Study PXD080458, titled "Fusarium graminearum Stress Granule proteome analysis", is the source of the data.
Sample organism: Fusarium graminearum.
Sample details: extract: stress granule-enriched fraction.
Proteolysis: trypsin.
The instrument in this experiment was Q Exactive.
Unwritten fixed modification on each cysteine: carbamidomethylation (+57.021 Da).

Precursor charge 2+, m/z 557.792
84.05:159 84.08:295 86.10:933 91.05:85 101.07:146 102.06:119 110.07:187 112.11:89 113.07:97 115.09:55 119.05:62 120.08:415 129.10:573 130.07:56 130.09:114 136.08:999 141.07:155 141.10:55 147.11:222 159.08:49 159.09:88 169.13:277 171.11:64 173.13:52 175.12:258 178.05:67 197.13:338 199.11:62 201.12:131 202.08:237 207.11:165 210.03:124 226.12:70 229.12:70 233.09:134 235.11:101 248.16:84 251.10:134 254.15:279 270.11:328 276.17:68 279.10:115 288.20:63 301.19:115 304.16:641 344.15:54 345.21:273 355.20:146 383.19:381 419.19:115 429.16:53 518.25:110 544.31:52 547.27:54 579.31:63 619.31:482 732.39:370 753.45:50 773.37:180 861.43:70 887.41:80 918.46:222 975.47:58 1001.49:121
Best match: [Delta:H(2)C(2)]-LGGELTVDER
Probability: 0.85
Not ruled out: none of these, probability 0.15
Mods: an acetaldehyde adduct on the N-terminus
Theoretical neutral mass: 1113.5666 Da
Matched intensity: 44%
Protein: 14-3-3 domain-containing protein (FUG_LOCUS257635, A0A4E9ECY4)
Protein positions: 52-61
Taxon: Gibberella zeae
Precursor neutral mass: 1113.569 Da
Ion assignments: 84.05 is imm E-H2O; 86.10 is imm L/I; 102.06 is imm E; 112.11 is a1; 169.13 is a2; 175.12 is y1; 197.13 is b2; 254.15 is b3; 304.16 is y2; 344.15 is int. VDE; 355.20 is a4; 383.19 is b4; 419.19 is y3; 518.25 is y4; 579.31 is b6-H2O; 619.31 is y5; 732.39 is y6; 861.43 is y7; 918.46 is y8; 975.47 is y9